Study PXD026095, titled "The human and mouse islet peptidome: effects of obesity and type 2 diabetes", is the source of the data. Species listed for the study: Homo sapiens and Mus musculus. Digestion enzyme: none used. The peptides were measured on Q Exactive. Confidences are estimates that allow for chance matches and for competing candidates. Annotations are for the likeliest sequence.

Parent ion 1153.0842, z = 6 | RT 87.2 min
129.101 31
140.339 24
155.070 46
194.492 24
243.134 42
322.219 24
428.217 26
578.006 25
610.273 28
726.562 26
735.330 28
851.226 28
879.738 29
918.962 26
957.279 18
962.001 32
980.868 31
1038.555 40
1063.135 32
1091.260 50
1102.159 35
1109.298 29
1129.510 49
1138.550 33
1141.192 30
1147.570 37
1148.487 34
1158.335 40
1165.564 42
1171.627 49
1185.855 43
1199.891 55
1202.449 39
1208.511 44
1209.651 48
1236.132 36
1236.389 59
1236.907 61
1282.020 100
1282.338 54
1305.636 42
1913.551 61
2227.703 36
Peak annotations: nothing assigned
Plausible peptides: no confident match